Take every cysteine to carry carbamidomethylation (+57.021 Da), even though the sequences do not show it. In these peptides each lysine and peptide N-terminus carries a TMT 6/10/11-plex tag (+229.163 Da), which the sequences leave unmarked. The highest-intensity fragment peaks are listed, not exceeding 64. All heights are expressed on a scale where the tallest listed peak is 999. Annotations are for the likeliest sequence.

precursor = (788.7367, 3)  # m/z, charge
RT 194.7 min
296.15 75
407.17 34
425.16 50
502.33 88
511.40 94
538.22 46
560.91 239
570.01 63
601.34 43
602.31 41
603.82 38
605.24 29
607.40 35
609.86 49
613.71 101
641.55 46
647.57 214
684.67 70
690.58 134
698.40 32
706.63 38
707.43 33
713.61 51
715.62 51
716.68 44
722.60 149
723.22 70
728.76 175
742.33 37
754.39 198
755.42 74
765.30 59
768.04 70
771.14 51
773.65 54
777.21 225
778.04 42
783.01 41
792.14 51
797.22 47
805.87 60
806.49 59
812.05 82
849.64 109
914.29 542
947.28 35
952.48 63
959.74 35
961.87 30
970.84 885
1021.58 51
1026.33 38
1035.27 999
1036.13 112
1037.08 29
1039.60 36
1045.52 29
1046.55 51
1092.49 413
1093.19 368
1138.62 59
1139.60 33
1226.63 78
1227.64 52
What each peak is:
m/z 296.15: y2 +NY
m/z 425.16: y3 +E
m/z 538.22: y4 +L
m/z 1226.63: y8
m/z 607.40: b3 +FET
m/z 754.39: b4 +F
m/z 952.48: b6 +PT
m/z 1039.60: b7 +S
m/z 1138.62: b8 +V
m/z 792.14: b10++ +SK
m/z 849.64: b11++ +D
m/z 914.29: b12++ +E
m/z 970.84: b13++ +L
m/z 1035.27: b14++ +E
m/z 1092.49: b15++ +N
m/z 407.17: y3-H2O
m/z 765.30: y6-NH3
m/z 1021.58: b7-H2O
m/z 560.91: b8-H2O++
m/z 613.71: y8++ or b9++
m/z 755.42: b4 M+1
m/z 1227.64: y8 M+1
Shortlist:
1. FETFPTSVSKDELENY (confident)
Precursor mass error: -2.4 ppm
Explained intensity: 58%
Backbone bonds with an ion: 11 of 15
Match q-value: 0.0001
Precursor neutral mass: 2363.188 Da
Order not shown by the fragments: F1-T3, P5-T6, S9-K10

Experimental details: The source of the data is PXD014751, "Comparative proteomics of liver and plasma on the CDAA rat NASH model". Sample origin: Rattus norvegicus. Recorded for this sample: strain: Han Wistar (RjHan:WI); time: 12 weeks on diet; diet: CDAA and CSAA animals mixed in one TMT plex. The peptides result from digestion with trypsin. Recorded with CID fragmentation (instrument: Orbitrap Fusion Lumos). Fragment masses are of low resolution, good to about 0.5 m/z.